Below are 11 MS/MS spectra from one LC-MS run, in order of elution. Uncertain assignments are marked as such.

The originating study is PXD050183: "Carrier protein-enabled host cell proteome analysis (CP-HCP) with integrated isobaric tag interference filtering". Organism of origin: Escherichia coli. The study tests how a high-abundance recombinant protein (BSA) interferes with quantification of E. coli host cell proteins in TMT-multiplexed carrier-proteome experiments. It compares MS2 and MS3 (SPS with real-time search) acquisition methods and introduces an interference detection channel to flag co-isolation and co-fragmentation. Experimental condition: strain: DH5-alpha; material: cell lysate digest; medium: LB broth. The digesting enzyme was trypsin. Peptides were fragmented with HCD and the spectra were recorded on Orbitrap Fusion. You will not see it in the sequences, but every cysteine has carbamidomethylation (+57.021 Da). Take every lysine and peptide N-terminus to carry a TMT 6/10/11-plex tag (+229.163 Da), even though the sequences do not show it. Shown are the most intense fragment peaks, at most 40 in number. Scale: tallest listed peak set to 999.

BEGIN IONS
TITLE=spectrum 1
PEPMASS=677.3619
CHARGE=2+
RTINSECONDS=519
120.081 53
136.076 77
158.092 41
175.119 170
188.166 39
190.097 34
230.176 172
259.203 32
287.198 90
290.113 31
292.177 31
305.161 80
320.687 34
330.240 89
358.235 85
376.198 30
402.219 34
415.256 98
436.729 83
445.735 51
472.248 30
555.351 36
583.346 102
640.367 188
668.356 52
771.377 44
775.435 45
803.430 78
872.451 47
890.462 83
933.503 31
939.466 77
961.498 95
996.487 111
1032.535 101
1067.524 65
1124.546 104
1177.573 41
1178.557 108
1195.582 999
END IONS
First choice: GAGPAGYSAAFR
Confidence: very strong, 99%
Alternative assignments: nothing close
Share of listed intensity explained: 50%
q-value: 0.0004
Residues the ladder does not order: P4-A5
Explained peaks: 640.367: b6, 175.119: y1, 996.487: y10, 583.346: b5, 1032.535: b10, 415.256: b3, 961.498: b9, 330.240: a2, 358.235: b2, 890.462: b8, 305.161: y2-NH3, 803.430: b7, 136.076: immonium Y, 939.466: y9, 1067.524: y11, 120.081: immonium F, 668.356: p-H2O++, 872.451: b8-H2O, 775.435: a7, 771.377: y7, 158.092: y1-NH3, 555.351: a5, 933.503: a9, 376.198: y3-NH3

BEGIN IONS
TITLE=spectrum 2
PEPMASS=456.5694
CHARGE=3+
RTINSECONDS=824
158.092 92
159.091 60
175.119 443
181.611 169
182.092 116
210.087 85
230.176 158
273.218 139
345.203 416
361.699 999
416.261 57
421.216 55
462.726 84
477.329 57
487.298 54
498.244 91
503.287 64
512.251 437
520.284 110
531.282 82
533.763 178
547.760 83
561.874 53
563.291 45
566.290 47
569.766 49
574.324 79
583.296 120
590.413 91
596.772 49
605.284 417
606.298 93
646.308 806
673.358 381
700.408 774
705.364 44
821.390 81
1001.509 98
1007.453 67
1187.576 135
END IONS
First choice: DWDVNAAAVR + a sodium ion in place of a proton (+21.982 Da) (site open)
Confidence: strong, 90%
Alternative assignments: nothing close
Explained peaks: 700.408: y7, 175.119: y1, 512.251: y9++, 158.092: y1-NH3, 159.091: immonium W, 416.261: y4, 487.298: y5

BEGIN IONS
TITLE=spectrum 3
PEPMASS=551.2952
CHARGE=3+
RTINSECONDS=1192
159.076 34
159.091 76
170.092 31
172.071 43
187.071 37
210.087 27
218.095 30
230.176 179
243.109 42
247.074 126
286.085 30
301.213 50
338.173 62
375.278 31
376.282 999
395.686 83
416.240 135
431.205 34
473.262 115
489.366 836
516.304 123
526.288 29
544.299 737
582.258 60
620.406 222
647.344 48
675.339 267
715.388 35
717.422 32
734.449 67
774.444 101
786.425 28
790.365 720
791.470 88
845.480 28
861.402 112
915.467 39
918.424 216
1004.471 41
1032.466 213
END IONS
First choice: ADGAMDAGNMLK
Confidence: very strong, 99%
Alternative assignments: nothing close
Share of listed intensity explained: 88%
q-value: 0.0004
Residues the ladder does not order: none
Explained peaks: 376.282: y1, 489.366: y2, 544.299: b4, 790.365: b6, 675.339: b5, 620.406: y3, 918.424: b8, 1032.466: b9, 416.240: b2, 247.074: int. MD, 516.304: a4, 473.262: b3, 861.402: b7, 774.444: y5-NH3, 791.470: y5, 734.449: y4, 301.213: b1, 647.344: a5, 172.071: int. GN, 243.109: int. AGN, 1004.471: a9, 187.071: int. DA, 159.076: int. DA-CO, 717.422: y4-NH3, 526.288: b4-H2O, 845.480: y6-NH3

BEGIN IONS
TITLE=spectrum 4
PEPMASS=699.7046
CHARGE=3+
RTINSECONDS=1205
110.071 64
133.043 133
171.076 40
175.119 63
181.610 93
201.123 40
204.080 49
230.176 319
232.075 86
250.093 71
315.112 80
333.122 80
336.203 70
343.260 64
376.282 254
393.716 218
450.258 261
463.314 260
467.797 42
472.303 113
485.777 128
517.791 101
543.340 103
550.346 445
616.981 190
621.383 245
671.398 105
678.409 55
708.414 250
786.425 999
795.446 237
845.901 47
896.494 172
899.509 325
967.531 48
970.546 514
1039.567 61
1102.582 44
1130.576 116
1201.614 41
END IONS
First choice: LEAQDLACATSSASSK
Confidence: very strong, 99%
Alternative assignments: nothing close
Share of listed intensity explained: 69%
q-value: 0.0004
Residues the ladder does not order: none
Explained peaks: 786.425: b5, 970.546: b7, 550.346: y3, 899.509: b6, 463.314: y2, 376.282: y1, 708.414: y5, 621.383: y4, 795.446: y6, 896.494: y7, 133.043: immonium C(cam), 1130.576: b8, 472.303: b2, 671.398: b4, 543.340: b3, 232.075: int. AC, 343.260: b1, 204.080: int. AC-CO, 967.531: y8, 1102.582: a8, 1201.614: b9

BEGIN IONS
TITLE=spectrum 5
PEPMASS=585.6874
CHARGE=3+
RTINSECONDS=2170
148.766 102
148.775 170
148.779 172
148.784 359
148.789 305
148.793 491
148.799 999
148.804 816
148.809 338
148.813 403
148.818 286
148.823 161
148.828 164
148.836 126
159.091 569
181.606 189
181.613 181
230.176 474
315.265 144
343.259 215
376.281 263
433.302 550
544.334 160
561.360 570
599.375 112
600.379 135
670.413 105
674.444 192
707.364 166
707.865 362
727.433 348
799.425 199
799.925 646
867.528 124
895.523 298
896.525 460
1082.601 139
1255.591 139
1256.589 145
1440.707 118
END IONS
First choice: LQQAGPAWIQGK
Confidence: very strong, 99%
Alternative assignments: nothing close
Share of listed intensity explained: 31%
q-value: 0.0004
Residues the ladder does not order: P6-A7
Explained peaks: 561.360: y3, 159.091: immonium W, 433.302: y2, 727.433: b5, 895.523: b7, 376.281: y1, 343.259: b1, 674.444: y4, 544.334: y3-NH3, 315.265: a1, 867.528: a7, 599.375: b3, 670.413: b4

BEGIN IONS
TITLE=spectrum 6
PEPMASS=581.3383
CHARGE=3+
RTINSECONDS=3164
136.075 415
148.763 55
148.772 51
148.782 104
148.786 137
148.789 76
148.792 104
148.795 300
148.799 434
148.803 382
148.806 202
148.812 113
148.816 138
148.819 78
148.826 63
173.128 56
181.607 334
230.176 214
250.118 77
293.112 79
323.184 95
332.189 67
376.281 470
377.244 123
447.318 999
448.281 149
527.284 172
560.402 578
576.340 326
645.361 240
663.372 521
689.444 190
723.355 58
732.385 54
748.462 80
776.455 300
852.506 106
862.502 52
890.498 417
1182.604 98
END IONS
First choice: FAQSLNYEIAK
Confidence: very strong, 99%
Alternative assignments: nothing close
Share of listed intensity explained: 60%
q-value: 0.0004
Residues the ladder does not order: none
Explained peaks: 447.318: y2, 560.402: y3, 663.372: b4, 376.281: y1, 890.498: b6, 136.075: immonium Y, 576.340: b3, 776.455: b5, 645.361: b4-H2O, 689.444: y4, 448.281: b2, 377.244: b1, 852.506: y5, 1182.604: b8, 748.462: a5, 862.502: a6

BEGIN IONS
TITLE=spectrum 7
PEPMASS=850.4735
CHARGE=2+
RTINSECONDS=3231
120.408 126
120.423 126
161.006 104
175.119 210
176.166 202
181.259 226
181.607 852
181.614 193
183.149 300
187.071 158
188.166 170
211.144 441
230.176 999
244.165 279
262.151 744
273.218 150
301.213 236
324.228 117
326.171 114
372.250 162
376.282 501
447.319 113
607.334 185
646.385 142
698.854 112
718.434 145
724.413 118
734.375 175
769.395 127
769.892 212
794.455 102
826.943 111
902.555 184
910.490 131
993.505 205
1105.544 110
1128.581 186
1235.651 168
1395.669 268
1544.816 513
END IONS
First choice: AATTAFWSGMAK
Confidence: weak, 40%
Alternative assignments: nothing close
Explained peaks: 376.282: y1, 372.250: b2, 447.319: y2

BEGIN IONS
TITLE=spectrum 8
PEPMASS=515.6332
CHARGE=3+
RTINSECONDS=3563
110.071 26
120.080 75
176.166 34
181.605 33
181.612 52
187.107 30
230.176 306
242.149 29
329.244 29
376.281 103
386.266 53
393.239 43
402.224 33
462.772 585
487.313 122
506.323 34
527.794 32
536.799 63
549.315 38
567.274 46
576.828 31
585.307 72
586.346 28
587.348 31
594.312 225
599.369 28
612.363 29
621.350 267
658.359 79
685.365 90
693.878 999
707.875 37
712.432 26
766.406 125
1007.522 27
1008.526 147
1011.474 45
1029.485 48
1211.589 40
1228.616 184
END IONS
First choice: YLDLIANDK, carrying a sodium ion in place of a proton (+21.982 Da) at an undetermined site
Confidence: strong, 85%
Alternative assignments: nothing close
Explained peaks: 462.772: y6++, 621.350: b3, 376.281: y1, 393.239: b1, 506.323: b2, 576.828: y8++

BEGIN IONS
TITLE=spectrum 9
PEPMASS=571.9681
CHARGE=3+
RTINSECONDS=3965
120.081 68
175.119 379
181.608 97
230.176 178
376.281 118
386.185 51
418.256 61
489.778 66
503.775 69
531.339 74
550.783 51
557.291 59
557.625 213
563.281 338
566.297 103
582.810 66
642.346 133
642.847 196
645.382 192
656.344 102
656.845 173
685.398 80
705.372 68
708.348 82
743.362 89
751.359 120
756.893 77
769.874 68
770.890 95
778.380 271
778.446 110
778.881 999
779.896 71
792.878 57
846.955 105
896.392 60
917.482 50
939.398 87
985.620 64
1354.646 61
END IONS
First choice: STLNLPETGFPMR with a sodium ion in place of a proton (+21.982 Da) (unlocalised)
Confidence: weak, 40%
Alternative assignments: nothing close
Explained peaks: 175.119: y1, 645.382: b4, 566.297: p-NH3+++, 939.398: y8-NH3, 708.348: y6, 531.339: b3, 120.081: immonium F, 418.256: b2, 386.185: y3-NH3

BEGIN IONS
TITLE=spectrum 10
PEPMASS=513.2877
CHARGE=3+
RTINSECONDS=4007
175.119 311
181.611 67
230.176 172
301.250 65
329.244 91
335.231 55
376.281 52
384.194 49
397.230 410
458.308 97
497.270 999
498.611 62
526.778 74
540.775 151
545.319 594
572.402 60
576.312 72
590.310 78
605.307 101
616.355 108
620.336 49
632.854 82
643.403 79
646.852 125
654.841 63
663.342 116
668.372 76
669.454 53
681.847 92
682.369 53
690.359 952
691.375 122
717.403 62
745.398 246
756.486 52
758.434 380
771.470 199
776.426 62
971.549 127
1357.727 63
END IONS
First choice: VTDAEIAEVLAR plus a sodium ion in place of a proton (+21.982 Da), site not determined
Confidence: strong, 90%
Alternative assignments: nothing close
Explained peaks: 497.270: y9++, 397.230: y7++, 175.119: y1, 745.398: b5, 663.342: y6-NH3, 616.355: b4, 605.307: y11++, 458.308: y4, 776.426: y7-NH3

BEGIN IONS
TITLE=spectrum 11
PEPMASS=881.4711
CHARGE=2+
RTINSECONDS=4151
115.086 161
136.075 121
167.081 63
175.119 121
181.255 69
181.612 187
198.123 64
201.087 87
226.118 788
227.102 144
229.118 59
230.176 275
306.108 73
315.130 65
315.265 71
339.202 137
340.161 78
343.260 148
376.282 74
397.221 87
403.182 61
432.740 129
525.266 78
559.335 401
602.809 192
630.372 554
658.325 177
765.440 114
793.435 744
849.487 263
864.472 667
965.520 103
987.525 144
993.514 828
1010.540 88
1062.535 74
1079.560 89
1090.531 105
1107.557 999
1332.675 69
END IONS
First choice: ITDAYAENPQIANL
Confidence: very strong, 99%
Alternative assignments: nothing close
Share of listed intensity explained: 69%
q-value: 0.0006
Residues the ladder does not order: T2-D3, P9-Q10, I11-L14
Explained peaks: 1107.557: b8, 993.514: b7, 226.118: int. PQ, 793.435: b5, 864.472: b6, 630.372: b4, 559.335: b3, 343.260: b1, 136.075: immonium Y, 765.440: a5, 1090.531: b8-NH3, 965.520: a7, 1079.560: a8, 201.087: int. AE, 315.265: a1, 1332.675: b10, 315.130: int. AEN, 198.123: int. PQ-CO, 229.118: y2-NH3